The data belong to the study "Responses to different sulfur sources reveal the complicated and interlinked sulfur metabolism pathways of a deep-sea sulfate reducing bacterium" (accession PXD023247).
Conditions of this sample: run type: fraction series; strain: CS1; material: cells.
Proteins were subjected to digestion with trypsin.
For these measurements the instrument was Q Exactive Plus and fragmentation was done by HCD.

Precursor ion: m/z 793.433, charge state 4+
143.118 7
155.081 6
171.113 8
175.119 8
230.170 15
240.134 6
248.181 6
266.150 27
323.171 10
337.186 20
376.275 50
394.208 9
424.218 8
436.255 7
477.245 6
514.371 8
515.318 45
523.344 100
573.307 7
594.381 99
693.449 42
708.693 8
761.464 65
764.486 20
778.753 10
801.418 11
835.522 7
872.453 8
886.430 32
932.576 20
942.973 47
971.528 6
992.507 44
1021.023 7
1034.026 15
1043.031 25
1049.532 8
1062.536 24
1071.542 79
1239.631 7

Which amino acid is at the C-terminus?
Lysine, i.e. K.

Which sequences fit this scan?
[TMT6plex]-VEDLDAVQEEREELVTGPPAAVAFK[TMT6plex], 0.99

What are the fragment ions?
{"143.118": "int(AV-CO)", "155.081": "int(GP)", "171.113": "int(AV)", "230.170": "whole tag", "240.134": "int(PAA)", "266.150": "int(PPA)", "323.171": "int(GPPA)", "337.186": "int(PPAA)", "376.275": "y1", "436.255": "int(PPAAV)", "515.318": "y8^2+", "523.344": "y2", "573.307": "b3", "594.381": "y3", "693.449": "y4", "764.486": "y5", "801.418": "b5", "835.522": "y6", "872.453": "b6", "886.430": "b13^2+", "932.576": "y7", "942.973": "b14^2+", "971.528": "b7", "992.507": "b15^2+", "1034.026": "b16-H2O^2+", "1043.031": "b16^2+", "1062.536": "b17-H2O^2+", "1071.542": "b17^2+", "1239.631": "b21^2+"}